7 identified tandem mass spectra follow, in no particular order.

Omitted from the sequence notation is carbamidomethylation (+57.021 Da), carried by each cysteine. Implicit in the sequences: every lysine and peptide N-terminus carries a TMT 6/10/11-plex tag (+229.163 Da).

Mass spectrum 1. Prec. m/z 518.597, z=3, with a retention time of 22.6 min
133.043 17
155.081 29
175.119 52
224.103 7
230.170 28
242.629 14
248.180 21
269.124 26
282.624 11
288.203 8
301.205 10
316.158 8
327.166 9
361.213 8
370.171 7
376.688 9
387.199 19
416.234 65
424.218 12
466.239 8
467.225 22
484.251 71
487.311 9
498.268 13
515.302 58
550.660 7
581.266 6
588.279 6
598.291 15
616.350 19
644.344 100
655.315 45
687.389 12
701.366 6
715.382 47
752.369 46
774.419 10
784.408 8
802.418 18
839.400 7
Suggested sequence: ADVEASPGNPPDR
Assignment confidence: 99%
Monoisotopic mass: 1552.7684 Da
Explained intensity: 85%
Peaks accounted for: b4+ 644.344, y4+ 484.251, b2+ 416.234, b3+ 515.302, y1+ 175.119, b5+ 715.382, y7+ 752.369, y6+ 655.315, int(PG) 155.081, cleaved tag 230.170, int(PGN) 269.124, y4-NH3+ 467.225, y3+ 387.199, a4+ 616.350, b6+ 802.418, y5+ 598.291, y4++ 242.629, a5+ 687.389, a6+ 774.419, b1+ 301.205, y7++ 376.688, a3+ 487.311, y4-H2O+ 466.239, b6-H2O+ 784.408, y8+ 839.400, y3-NH3+ 370.171, y5-NH3+ 581.266

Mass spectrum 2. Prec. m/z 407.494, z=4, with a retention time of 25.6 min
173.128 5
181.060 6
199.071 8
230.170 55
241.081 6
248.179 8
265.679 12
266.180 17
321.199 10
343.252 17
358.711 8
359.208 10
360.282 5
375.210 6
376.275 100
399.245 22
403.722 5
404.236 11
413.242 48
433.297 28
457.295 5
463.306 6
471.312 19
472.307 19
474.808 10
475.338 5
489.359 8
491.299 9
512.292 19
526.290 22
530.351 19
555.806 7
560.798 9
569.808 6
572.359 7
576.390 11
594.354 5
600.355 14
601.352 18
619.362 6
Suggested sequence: SRPAPSPESIK
Assignment confidence: 98%
Monoisotopic mass: 1625.9507 Da
Explained intensity: 46%
Peaks accounted for: y1+ 376.275, cleaved tag 230.170, b6++ 413.242, b8++ 526.290, y3+ 576.390, b6-H2O++ 404.236, b4++ 321.199, b9-H2O++ 560.798, y2+ 489.359, b9++ 569.808

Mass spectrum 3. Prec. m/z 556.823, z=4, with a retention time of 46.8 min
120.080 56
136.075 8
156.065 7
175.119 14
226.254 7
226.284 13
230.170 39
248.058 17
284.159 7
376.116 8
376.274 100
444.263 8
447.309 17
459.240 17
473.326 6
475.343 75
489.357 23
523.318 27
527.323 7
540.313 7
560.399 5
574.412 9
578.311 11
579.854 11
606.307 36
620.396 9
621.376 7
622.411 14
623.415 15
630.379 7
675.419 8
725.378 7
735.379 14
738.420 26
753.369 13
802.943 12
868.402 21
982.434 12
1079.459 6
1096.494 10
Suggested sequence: EITDKITTDEMIK
Assignment confidence: 99%
Monoisotopic mass: 2223.2641 Da
Explained intensity: 38%
Peaks accounted for: y1+ 376.274, cleaved tag 230.170, b5++ 523.318, b9++ 738.420, y2+ 489.357, b10++ 802.943, b6++ 579.854, y3+ 620.396, int(DEM) 376.116, b7-H2O++ 621.376, b7++ 630.379

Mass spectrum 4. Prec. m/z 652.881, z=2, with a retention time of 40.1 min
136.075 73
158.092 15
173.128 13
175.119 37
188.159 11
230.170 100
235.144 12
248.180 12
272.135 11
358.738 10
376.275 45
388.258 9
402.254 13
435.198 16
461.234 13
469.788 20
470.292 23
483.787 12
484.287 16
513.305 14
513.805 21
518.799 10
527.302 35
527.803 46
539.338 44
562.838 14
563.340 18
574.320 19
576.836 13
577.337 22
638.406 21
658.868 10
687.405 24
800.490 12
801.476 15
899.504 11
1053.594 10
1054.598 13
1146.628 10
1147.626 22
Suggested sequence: ACLILTTQR
Assignment confidence: 90%
Monoisotopic mass: 1303.7485 Da
Explained intensity: 25%
Peaks accounted for: cleaved tag 230.170, y1+ 175.119, b4+ 687.405, b3+ 574.320, y1-NH3+ 158.092, b2+ 461.234, b5+ 800.490

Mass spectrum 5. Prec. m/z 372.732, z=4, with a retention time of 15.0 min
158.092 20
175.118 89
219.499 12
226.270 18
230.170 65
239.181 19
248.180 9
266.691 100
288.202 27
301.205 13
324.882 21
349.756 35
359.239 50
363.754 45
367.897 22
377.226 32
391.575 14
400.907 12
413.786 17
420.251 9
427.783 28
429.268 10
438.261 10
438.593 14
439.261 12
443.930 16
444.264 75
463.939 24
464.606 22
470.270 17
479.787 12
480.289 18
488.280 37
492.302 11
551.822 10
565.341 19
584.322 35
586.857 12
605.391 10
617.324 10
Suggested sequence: RKQEEALR
Assignment confidence: 99%
Monoisotopic mass: 1486.8986 Da
Explained intensity: 46%
Peaks accounted for: y1+ 175.118, cleaved tag 230.170, y3+ 359.239, b2-NH3++ 363.754, y4+ 488.280, b5+++ 377.226, b3-NH3++ 427.783, y2+ 288.202, y1-NH3+ 158.092, b5++ 565.341, y4-H2O+ 470.270, b6+++ 400.907, b4-NH3++ 492.302, y5+ 617.324, y7++ 551.822

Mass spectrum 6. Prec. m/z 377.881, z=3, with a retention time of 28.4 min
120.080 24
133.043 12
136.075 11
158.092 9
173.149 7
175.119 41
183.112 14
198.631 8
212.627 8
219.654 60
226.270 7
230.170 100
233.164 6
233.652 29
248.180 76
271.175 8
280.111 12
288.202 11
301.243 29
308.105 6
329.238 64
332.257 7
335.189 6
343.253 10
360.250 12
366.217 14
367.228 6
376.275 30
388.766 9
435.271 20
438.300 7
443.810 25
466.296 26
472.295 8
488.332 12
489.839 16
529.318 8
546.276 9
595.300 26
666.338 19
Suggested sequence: VHACFLR
Assignment confidence: 99%
Monoisotopic mass: 1130.6222 Da
Explained intensity: 52%
Peaks accounted for: cleaved tag 230.170, b1+ 329.238, y1+ 175.119, a1+ 301.243, b2++ 233.652, b2+ 466.296, y4+ 595.300, imm F 120.080, y3+ 435.271, y5+ 666.338, imm C(cam) 133.043, y2+ 288.202, y1-NH3+ 158.092, y2-NH3+ 271.175, a2+ 438.300

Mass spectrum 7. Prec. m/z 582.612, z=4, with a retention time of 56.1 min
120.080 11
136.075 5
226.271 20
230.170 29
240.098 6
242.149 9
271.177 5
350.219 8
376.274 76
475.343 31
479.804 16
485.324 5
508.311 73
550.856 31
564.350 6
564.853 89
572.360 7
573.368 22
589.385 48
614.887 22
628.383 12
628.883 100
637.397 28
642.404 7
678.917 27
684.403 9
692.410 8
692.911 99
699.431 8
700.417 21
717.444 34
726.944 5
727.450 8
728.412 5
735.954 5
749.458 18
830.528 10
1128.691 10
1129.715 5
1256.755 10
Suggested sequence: KELEGLQQLLQNVK
Assignment confidence: 99%
Monoisotopic mass: 2326.4193 Da
Explained intensity: 73%
Peaks accounted for: b7++ 628.883, b8++ 692.911, b6++ 564.853, y1+ 376.274, b5++ 508.311, y3+ 589.385, y4+ 717.444, y2+ 475.343, cleaved tag 230.170, y4-NH3+ 700.417, b9++ 749.458, b4++ 479.804, b6+ 1128.691, b7+ 1256.755, y5+ 830.528, b8-NH3++ 684.403, int(LQ) 242.149, y4-H2O+ 699.431, y3-NH3+ 572.360

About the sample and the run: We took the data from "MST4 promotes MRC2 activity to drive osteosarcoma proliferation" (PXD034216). Source species: Homo sapiens. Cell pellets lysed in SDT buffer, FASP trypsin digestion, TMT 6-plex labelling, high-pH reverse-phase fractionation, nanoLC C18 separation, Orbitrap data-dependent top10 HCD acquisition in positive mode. Experimental condition: strain: SaOS-2; material: osteosarcoma cells; tmt mix: MST4 overexpression and empty vector control, three replicates each. The proteins underwent trypsin digestion. Acquisition: HCD on Orbitrap Fusion.